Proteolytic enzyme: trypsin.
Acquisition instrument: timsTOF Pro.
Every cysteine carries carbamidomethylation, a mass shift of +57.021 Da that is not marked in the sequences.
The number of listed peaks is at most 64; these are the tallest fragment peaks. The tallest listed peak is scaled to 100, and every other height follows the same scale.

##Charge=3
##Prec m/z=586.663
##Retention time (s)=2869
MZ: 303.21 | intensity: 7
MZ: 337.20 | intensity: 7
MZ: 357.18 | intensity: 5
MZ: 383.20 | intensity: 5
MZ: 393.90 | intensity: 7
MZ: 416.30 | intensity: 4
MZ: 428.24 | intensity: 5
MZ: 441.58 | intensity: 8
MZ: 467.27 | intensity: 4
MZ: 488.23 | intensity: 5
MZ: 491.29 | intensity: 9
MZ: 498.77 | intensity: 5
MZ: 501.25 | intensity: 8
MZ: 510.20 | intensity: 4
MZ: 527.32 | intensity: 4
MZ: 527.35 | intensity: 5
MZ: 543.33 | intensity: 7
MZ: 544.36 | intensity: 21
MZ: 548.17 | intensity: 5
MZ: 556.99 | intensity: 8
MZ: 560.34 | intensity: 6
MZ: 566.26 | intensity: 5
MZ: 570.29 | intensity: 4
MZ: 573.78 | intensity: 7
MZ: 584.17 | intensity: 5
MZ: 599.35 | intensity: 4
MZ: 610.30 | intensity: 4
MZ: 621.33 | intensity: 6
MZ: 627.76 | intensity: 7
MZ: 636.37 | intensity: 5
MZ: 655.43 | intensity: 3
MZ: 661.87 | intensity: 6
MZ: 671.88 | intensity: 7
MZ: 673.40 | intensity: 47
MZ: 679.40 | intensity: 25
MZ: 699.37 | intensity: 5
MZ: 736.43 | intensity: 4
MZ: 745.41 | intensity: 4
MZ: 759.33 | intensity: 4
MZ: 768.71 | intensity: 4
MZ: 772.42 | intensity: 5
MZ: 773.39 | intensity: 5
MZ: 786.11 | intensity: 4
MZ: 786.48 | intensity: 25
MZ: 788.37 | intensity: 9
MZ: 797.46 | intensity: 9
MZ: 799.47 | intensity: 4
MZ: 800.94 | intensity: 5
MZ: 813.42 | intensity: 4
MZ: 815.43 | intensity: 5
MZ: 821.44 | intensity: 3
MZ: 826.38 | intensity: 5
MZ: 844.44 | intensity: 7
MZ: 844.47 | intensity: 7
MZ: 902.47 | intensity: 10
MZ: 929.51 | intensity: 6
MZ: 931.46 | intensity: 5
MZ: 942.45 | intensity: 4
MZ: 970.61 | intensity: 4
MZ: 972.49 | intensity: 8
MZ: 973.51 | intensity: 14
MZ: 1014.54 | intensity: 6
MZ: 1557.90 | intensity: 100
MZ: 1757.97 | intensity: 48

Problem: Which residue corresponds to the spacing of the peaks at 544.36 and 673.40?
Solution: Subtraction gives 129.04, which matches the residue mass of glutamate (E) (129.04).

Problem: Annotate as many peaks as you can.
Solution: 1557.90 y14, 1757.97 prec, 673.40 y5, 786.48 y6, 679.40 y12²⁺, 544.36 y4, 788.37 b8, 972.49 b10, 337.20 y5²⁺, 303.21 y2, 383.20 b4-H2O, 488.23 b5, 527.32 y4-NH3, 970.61 y8, 416.30 y3

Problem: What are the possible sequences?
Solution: AESLSGKDALIEQLKR (99%)